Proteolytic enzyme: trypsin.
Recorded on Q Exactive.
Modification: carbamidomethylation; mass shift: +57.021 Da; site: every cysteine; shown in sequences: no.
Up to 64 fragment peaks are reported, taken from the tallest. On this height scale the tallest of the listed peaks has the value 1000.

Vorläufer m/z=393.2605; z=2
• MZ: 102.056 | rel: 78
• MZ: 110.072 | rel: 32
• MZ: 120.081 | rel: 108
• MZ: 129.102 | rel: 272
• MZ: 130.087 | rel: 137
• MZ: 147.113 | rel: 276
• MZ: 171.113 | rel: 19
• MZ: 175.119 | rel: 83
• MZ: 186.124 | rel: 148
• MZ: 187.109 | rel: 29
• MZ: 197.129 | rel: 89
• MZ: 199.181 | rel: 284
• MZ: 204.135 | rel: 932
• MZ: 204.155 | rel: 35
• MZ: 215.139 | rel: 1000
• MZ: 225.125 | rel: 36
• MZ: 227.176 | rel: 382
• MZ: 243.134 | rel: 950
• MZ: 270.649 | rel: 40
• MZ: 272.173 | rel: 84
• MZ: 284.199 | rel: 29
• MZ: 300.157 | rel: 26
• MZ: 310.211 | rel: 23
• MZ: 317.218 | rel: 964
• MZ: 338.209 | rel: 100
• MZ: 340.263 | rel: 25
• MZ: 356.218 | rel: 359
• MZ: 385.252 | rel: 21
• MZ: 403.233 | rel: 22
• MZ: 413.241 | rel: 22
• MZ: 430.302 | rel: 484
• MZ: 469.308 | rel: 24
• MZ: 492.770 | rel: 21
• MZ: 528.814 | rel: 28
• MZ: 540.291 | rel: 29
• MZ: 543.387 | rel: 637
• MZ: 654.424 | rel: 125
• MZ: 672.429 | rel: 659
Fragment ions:
* 147.113 = y1 +K
* 204.135 = y2 +G
* 317.218 = y3 +L
* 430.302 = y4 +I
* 543.387 = y5 +I
* 672.429 = y6 +E
* 243.134 = b2 +IE
* 356.218 = b3 +I
* 129.102 = y1-H2O
* 130.087 = y1-NH3
* 186.124 = y2-H2O
* 187.109 = y2-NH3
* 654.424 = y6-H2O
* 225.125 = b2-H2O
* 338.209 = b3-H2O
* 215.139 = a2
* 171.113 = internal LG
* 199.181 = internal II-CO
* 227.176 = internal II
* 284.199 = internal ILG
* 102.056 = imm E
Candidates:
1. IEIILGK 0.65
2. IEILLGK 0.25
3. LEIILGK 0.05
Measured neutral mass: 784.506 Da